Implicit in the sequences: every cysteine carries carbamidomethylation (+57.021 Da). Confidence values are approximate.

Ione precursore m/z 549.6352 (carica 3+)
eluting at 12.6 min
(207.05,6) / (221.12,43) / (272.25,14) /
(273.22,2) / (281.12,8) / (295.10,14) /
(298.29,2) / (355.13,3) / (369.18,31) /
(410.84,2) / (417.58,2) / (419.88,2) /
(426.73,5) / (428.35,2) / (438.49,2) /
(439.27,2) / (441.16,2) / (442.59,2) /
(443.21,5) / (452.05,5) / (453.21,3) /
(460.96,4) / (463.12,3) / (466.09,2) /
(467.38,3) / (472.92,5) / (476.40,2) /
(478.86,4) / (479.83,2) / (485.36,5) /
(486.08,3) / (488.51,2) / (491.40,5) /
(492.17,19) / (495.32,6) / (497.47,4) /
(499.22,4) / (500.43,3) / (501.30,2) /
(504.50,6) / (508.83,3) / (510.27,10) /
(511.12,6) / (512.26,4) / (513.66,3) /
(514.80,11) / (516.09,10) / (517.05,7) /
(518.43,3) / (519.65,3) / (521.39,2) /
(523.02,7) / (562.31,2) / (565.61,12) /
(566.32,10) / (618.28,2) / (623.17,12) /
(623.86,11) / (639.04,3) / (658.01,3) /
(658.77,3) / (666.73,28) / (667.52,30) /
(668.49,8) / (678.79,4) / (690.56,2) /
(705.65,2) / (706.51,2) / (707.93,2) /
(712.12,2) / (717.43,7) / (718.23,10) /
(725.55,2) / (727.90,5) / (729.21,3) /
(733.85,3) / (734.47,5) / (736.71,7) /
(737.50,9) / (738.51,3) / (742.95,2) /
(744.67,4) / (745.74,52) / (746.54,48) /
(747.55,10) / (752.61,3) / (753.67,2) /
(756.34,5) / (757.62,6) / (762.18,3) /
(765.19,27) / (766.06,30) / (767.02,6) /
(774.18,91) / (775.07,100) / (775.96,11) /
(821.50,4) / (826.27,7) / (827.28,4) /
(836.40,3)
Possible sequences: {"VGGTSDVEVNEK(+4)K(+4)DR(+6)": 0.99}
PTMs: a SILAC label on K12, a SILAC label on K13 and a heavy SILAC label on R15
Chemical formula: C60[13C]6H105[2H]8N21O27
Calculated mass: 1645.8818 Da
Intensity explained: 21%
Cleavages seen: 6 of 14
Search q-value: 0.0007
Residues the ladder does not order: G3-T4, V7-K12, K13-R15
Labelled peaks:
428.35 y3
566.32 y9^2
623.17 y10^2
666.73 y11^2
745.74 y13^2
774.18 y14^2

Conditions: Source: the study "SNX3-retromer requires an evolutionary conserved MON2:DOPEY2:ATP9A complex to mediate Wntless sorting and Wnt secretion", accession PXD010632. The sample was sourced from Homo sapiens. Sample details: strain: RPE-1; material: cell lysate; extract: GFP nanotrap immunoprecipitation; silac channels: GFP (light), GFP-SNX3 (medium), GFP-SNX12 (heavy). The enzyme used for digestion was trypsin. Recorded with CID fragmentation (instrument: LTQ Orbitrap Velos). MS2 resolution: low (0.5 m/z tolerance).